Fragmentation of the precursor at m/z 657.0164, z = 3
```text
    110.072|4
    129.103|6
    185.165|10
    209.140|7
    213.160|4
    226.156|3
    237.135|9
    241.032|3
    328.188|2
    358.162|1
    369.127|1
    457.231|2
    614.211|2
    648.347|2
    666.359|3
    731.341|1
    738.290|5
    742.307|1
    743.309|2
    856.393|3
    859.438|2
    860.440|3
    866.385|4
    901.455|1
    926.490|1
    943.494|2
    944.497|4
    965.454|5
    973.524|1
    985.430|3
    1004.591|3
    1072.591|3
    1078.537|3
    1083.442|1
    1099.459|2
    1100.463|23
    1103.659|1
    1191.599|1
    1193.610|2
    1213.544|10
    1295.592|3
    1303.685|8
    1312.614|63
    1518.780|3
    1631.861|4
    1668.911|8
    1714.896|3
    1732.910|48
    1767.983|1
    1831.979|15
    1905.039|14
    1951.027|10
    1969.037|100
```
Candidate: HVTLSQPKIVKWDRDM[Oxidation]
How sure: 90%
Other possibilities: HVTLSQPKIVKW[Oxidation]DRDM 5%
Explained intensity: 56%; Bonds covered: 9 of 15; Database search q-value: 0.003; Species: Homo sapiens; Precursor neutral mass: 1968.027 Da; Order taken from the database: S5-Q6, P7-K8, W12-M16
Ion assignments (best match): 110.072 = Imm-H; 209.140 = a2; 237.135 = b2; 648.347 = b6-H2O; 666.359 = b6; 738.290 = y5; 866.385 = y6; 901.455 = y7-CH4SO; 965.454 = y7; 1004.591 = b9; 1078.537 = y8; 1103.659 = b10; 1303.685 = y10; 1518.780 = y12; 1631.861 = y13; 1668.911 = y14-CH4SO; 1714.896 = y14-H2O; 1732.910 = y14; 1767.983 = y15-CH4SO; 1831.979 = y15; 1969.037 = parent

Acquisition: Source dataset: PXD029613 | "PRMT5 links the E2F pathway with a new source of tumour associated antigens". Biological source: Homo sapiens. Sample conditions: strain: HCT116; material: colon cancer cells. The experiment did not involve protease digestion of the sample. The measurements were made on Orbitrap Fusion Lumos.